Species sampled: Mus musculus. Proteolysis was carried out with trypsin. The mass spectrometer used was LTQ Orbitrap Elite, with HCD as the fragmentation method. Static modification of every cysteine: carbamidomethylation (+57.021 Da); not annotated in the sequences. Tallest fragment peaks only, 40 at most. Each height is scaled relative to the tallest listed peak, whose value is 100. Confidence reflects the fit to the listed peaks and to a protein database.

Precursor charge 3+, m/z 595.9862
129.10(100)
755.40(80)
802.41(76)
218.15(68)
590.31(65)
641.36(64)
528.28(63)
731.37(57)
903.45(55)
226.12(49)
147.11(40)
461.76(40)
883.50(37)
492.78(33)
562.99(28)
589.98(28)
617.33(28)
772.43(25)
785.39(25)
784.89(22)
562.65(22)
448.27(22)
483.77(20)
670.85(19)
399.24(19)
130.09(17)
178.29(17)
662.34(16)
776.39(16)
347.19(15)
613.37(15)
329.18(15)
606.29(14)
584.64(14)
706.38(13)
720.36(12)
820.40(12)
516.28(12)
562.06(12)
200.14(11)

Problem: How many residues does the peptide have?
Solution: The peptide has 16 residues.

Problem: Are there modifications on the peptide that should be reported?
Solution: None to report.

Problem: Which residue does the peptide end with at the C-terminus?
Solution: Lysine (K).

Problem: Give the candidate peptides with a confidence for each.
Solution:
- RIEELNKTANGNVEAK (prob. 99%)

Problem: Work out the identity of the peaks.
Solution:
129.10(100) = y1-H2O
755.40(80) = b6
802.41(76) = y8
218.15(68) = y2
590.31(65) = precursor-NH3³⁺
641.36(64) = b5
528.28(63) = b4
731.37(57) = y7
903.45(55) = y9
226.12(49) = none
147.11(40) = y1
461.76(40) = none
883.50(37) = b7
492.78(33) = b8²⁺
562.99(28) = none
589.98(28) = precursor-H2O³⁺
617.33(28) = y6
772.43(25) = none
785.39(25) = none
784.89(22) = none
562.65(22) = none
448.27(22) = none
483.77(20) = b8-H2O²⁺
670.85(19) = b12²⁺
399.24(19) = b3
130.09(17) = y1-NH3
178.29(17) = none
662.34(16) = b12-NH3²⁺
776.39(16) = b14-NH3²⁺
347.19(15) = y3
613.37(15) = a5
329.18(15) = y3-H2O
606.29(14) = none
584.64(14) = none
706.38(13) = none
720.36(12) = none
820.40(12) = none
516.28(12) = y10²⁺
562.06(12) = none
200.14(11) = y2-H2O

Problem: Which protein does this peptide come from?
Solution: Metastasis-associated protein MTA1 (Mta1, Q8K4B0), residues 26 to 41; it is shared, with other genes numbering 1.

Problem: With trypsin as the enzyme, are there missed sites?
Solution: Missed after R1 and K7; count 2.

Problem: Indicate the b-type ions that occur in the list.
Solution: b3, b4, b5, b6, b7, b8 and b12.